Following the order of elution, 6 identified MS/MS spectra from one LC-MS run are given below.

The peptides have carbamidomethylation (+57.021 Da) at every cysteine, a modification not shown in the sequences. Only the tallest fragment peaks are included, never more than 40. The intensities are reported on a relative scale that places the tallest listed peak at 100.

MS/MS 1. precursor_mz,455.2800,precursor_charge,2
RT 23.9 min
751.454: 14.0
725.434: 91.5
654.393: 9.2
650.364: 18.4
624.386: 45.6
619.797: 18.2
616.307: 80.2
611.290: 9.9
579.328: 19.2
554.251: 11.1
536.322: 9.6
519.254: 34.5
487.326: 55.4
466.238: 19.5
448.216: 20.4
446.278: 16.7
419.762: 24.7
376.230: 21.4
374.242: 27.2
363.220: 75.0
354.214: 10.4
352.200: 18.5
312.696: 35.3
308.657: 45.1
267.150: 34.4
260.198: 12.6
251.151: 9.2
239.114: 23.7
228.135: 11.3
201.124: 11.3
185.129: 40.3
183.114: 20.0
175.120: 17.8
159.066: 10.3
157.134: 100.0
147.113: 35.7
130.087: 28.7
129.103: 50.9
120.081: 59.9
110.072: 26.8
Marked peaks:
  147.113 y1
  260.198 y2
  374.242 y3
  487.326 y4
  624.386 y5
  312.696 y5^2
  725.434 y6
  363.220 y6^2
  419.762 y7^2
  185.129 b2
  536.322 b5
  650.364 b6
  129.103 y1-18
  130.087 y1-17
  354.214 y6-18^2
  157.134 a2
  446.278 prec-18^2
  228.135 int(LN)
  239.114 int(TH)
  251.151 int(HL)
  352.200 int(LTH)
  110.072 Imm-H
Peptide matches:
- ALTHLNLK, almost certain
Cleavages seen: 7 of 7 | Source protein: Protein scribble homolog (SCRIB, Q14160)

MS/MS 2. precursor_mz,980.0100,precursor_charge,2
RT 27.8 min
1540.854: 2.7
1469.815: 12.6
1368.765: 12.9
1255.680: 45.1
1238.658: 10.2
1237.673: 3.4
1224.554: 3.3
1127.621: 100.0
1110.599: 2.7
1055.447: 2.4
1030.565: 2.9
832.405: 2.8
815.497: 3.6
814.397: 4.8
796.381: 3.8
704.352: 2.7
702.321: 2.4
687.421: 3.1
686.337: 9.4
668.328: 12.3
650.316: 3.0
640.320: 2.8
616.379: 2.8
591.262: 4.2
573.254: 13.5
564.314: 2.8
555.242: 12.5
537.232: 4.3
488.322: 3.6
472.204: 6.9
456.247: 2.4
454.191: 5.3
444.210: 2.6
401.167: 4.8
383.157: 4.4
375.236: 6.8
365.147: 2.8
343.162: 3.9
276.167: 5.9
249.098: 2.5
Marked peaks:
  276.167 y2
  375.236 y3
  488.322 y4
  616.379 y5
  687.421 y6
  1030.565 y9
  1127.621 y10
  564.314 y10^2
  1255.680 y11
  1368.765 y12
  1469.815 y13
  1540.854 y14
  591.262 b6
  704.352 b7
  832.405 b8
  1110.599 y10-17
  1237.673 y11-18
  1238.658 y11-17
  401.167 b4-18
  472.204 b5-18
  573.254 b6-18
  686.337 b7-18
  814.397 b8-18
Peptide matches:
- Q(+0.98)TSTATIQPSQQAQIVTR, almost certain
Cleavages seen: 11 of 17 | Source protein: TOX high mobility group box family member 4 (TOX4, O94842)

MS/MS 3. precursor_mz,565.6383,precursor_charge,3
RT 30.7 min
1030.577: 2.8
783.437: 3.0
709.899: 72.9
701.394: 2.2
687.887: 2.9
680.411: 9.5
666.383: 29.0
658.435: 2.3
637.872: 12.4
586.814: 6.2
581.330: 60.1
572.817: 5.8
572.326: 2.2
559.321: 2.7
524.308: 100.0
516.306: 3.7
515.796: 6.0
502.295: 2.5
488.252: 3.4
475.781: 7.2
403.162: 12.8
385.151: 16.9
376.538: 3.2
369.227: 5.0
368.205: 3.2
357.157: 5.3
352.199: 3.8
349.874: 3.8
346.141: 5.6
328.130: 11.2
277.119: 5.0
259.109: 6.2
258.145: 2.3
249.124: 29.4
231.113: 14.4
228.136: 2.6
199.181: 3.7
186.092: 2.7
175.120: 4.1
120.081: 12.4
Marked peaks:
  175.120 y1
  369.227 y3
  680.411 y6
  475.781 y9^2
  524.308 y10^2
  581.330 y11^2
  637.872 y12^2
  666.383 y13^2
  709.899 y14^2
  783.437 y15^2
  277.119 b2
  352.199 y3-17
  1030.577 y10-17
  515.796 y10-17^2
  572.326 y11-18^2
  572.817 y11-17^2
  259.109 b2-18
  346.141 b3-18
  403.162 b4-18
  249.124 a2
  228.136 int(LN)
  258.145 int(SGL)
  368.205 int(PGGR)
  120.081 Imm-F
Peptide matches:
- Q(+0.98)FSGLNPGGRPITPPR, almost certain
Cleavages seen: 10 of 15 | Source protein: Serine/threonine-protein phosphatase PP1-alpha catalytic subunit (PPP1CA, P62136)

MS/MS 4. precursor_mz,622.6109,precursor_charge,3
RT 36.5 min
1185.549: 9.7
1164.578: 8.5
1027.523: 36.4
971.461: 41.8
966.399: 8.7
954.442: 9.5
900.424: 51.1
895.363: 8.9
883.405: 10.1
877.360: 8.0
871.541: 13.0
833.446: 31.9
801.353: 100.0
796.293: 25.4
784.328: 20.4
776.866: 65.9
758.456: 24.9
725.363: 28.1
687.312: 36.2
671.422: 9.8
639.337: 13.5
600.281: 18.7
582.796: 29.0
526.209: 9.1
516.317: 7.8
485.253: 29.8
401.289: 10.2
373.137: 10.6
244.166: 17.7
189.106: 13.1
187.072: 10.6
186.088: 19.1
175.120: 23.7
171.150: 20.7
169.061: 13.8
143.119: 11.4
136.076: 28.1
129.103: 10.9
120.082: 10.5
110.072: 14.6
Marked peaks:
  175.120 y1
  485.253 y3
  600.281 y4
  687.312 y5
  801.353 y6
  900.424 y7
  971.461 y8
  1185.549 y10
  186.088 b2
  796.293 b7
  895.363 b8
  966.399 b9
  784.328 y6-17
  883.405 y7-17
  954.442 y8-17
  169.061 b2-17
  877.360 b8-18
  120.082 Imm-F
  136.076 Imm-Y
Peptide matches:
- QGCTAYDVAVNSDFYR, almost certain
Cleavages seen: 10 of 15 | Source protein: PIH1 domain-containing protein 1 (PIH1D1, Q9NWS0)

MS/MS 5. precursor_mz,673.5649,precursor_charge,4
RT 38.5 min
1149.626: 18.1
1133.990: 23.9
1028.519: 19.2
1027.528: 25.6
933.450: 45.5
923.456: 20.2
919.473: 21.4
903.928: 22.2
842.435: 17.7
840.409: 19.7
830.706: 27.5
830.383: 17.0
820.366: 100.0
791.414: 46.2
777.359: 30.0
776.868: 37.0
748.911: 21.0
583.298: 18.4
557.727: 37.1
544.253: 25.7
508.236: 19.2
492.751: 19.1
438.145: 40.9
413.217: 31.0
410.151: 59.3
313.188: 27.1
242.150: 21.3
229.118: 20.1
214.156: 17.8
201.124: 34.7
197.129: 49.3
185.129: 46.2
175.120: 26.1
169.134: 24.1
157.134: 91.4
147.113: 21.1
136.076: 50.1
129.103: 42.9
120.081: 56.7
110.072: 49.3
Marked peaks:
  147.113 y1
  413.217 y3
  544.253 y4
  820.366 y6
  933.450 y7
  185.129 b2
  313.188 b3
  129.103 y1-18
  157.134 a2
  201.124 int(LD-28)
  214.156 int(LQ-28)
  229.118 int(LD)
  242.150 int(LQ)
  110.072 Imm-H
  120.081 Imm-F
  136.076 Imm-Y
Peptide matches:
- ALQLDSEDLHNYSGSQLFEMHEK, highly likely
Cleavages seen: 7 of 22 | Source protein: Telomere-associated protein RIF1 (RIF1, Q5UIP0)

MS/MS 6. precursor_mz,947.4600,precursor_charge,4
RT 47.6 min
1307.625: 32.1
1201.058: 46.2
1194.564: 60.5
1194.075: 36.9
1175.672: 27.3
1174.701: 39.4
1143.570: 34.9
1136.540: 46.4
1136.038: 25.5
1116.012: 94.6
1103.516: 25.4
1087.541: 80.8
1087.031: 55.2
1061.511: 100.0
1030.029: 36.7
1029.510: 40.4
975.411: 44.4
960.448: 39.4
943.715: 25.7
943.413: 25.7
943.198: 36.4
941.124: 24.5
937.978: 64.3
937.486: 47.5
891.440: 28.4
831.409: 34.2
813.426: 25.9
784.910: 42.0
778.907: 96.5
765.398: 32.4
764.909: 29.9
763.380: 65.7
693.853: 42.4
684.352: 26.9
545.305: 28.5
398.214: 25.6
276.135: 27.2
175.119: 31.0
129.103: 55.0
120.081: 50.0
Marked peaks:
  398.214 y3
  684.352 y6
  831.409 y7
  960.448 y8
  1061.511 y9
  1116.012 y19^2
  1201.058 y21^2
  975.411 b9
  1103.516 b10
  693.853 b13^2
  778.907 b15^2
  1136.038 b21^2
  129.103 y1-18
  943.413 y8-17
  943.198 prec-17^4
  120.081 Imm-F
  1136.540 b21^2 13C
Peptide matches:
- KMGGEDDELKGLLGLPEEETELDNLTEFNTAHNK, highly likely
Cleavages seen: 10 of 33 | Source protein: Nuclear inhibitor of protein phosphatase 1 (PPP1R8, Q12972)

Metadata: The sample was prepared from Homo sapiens. Fragmented using HCD.